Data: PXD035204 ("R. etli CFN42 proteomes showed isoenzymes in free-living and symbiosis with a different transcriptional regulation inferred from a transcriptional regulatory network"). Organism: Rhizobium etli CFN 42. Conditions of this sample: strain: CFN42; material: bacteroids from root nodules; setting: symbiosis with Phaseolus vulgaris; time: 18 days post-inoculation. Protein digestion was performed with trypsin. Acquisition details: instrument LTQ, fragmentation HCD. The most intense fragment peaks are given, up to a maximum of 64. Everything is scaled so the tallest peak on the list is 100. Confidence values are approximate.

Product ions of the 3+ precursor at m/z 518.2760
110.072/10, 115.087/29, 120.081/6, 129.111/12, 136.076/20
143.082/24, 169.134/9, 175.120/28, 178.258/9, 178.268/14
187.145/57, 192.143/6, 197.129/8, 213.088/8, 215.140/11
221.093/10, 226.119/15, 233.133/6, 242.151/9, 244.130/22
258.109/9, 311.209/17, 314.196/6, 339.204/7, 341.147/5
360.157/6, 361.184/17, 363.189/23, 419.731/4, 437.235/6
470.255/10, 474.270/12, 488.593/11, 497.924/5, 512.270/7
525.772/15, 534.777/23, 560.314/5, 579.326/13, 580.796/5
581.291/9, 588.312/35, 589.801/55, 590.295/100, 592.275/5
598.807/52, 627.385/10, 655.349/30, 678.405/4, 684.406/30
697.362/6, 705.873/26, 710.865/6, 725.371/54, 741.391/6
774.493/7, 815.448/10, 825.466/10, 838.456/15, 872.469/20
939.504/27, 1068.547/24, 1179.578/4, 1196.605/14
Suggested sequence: AATIQETIHNIADR
ID confidence: very high
Modifications: none; Molecular formula: C65H109N21O23; Precursor error: +3.6 ppm; Intensity explained: 73%; Backbone bonds with an ion: 12 of 13; Stretches of unproven order: A12-D13
Peak identities: 175.12 -> y1 | 361.18 -> y3 | 474.27 -> y4 | 588.31 -> y5 | 725.37 -> y6 | 363.19 -> y6++ | 838.46 -> y7 | 419.73 -> y7++ | 939.50 -> y8 | 470.26 -> y8++ | 1068.55 -> y9 | 534.78 -> y9++ | 1196.61 -> y10 | 598.81 -> y10++ | 655.35 -> y11++ | 437.24 -> y11+++ | 705.87 -> y12++ | 741.39 -> y13++ | 143.08 -> b2 | 244.13 -> b3 | 525.77 -> y9-H2O++ | 1179.58 -> y10-NH3 | 589.80 -> y10-H2O++ | 590.30 -> y10-NH3++ | 226.12 -> b3-H2O | 339.20 -> b4-H2O | 115.09 -> a2 | 512.27 -> precursor-H2O+++ | 187.15 -> TI-CO internal | 197.13 -> TI-H2O internal | 215.14 -> TI internal | 242.15 -> IQ internal | 258.11 -> QE internal | 110.07 -> imm. H